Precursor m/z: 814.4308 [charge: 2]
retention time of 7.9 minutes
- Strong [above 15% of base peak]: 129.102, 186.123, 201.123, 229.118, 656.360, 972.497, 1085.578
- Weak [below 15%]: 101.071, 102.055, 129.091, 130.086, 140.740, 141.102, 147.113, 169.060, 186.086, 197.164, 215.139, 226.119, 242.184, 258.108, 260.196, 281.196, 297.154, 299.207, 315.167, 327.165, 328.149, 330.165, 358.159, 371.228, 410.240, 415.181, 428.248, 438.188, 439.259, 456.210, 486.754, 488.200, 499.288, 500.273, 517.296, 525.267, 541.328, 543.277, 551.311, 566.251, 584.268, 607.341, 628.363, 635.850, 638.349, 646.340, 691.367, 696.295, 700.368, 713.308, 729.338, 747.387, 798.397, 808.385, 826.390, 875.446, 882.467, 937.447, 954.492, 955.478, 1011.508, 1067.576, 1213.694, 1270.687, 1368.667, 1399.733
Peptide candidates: {"DIEGKLPQTEQELK": 0.99}
Modified residues: none
Calculated monoisotopic mass: 1626.8465 Da
Precursor error: +0.4 ppm
Intensity explained: 90%
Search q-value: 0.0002
Neutral mass: 1626.847 Da
Order not fixed by the main ion series: D1-I2, Q11-E12
Fragment assignments: 147.113 = y1, 260.196 = y2, 517.296 = y4, 646.340 = y5, 747.387 = y6, 875.446 = y7, 972.497 = y8, 486.754 = y8(2+), 1085.578 = y9, 1213.694 = y10, 607.341 = y10(2+), 1270.687 = y11, 635.850 = y11(2+), 1399.733 = y12, 700.368 = y12(2+), 229.118 = b2, 358.159 = b3, 415.181 = b4, 543.277 = b5, 656.360 = b6, 1368.667 = b12, 129.102 = y1-18, 130.086 = y1-17, 242.184 = y2-18, 371.228 = y3-18, 499.288 = y4-18, 500.273 = y4-17, 954.492 = y8-18, 955.478 = y8-17, 1067.576 = y9-18, 691.367 = y12-18(2+), 525.267 = b5-18, 638.349 = b6-18, 201.123 = a2, 330.165 = a3, 628.363 = a6, 186.123 = int(GK), 226.119 = int(PQ), 258.108 = int(EQ), 297.154 = int(EGK-18), 299.207 = int(GKL), 315.167 = int(EGK), 327.165 = int(PQT), 428.248 = int(IEGK), 456.210 = int(PQTE), 488.200 = int(TEQE), 584.268 = int(PQTEQ), 713.308 = int(PQTEQE), 101.071 = imm(Q), 102.055 = imm(E)

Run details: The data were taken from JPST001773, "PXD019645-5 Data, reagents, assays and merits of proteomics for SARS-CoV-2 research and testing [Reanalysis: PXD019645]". The enzyme used for digestion was trypsin. Data acquired on Orbitrap Fusion Lumos.